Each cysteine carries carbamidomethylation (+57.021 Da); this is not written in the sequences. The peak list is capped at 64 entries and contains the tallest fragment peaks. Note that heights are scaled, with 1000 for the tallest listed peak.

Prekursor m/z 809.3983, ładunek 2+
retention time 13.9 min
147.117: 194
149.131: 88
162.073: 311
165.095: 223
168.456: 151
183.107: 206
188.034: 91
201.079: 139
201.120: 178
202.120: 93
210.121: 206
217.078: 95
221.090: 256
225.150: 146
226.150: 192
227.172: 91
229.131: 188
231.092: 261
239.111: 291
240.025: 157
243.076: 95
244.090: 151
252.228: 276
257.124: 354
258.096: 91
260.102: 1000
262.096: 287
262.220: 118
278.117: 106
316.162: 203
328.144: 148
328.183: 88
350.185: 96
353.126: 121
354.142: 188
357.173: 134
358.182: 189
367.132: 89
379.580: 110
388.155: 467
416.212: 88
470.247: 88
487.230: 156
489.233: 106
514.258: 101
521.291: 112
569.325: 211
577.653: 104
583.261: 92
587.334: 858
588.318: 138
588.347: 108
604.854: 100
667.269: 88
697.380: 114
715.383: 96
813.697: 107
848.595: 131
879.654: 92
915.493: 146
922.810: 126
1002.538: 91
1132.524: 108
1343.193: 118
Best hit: MQQVESSLQPETLK
Probability: 0.99
PTMs: none | Molecular formula: C68H116N18O25S | Mass error: -16.0 ppm | Share of listed intensity explained: 34% | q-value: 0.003
Labelled peaks:
- b2, 260.102
- y5, 587.334
- b3, 388.155
- y5-H2O, 569.325
- y1, 147.117
- b4, 487.230
- internal PET, 328.144
- y8, 915.493
- internal QVE, 357.173
- y6-H2O, 697.380
- y5 M+1, 588.347
- y6, 715.383
- b2-NH3, 243.076
- y9, 1002.538
- internal SSLQ, 416.212

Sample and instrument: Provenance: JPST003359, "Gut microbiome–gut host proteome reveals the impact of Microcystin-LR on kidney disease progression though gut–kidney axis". The protein sample was treated with trypsin for digestion.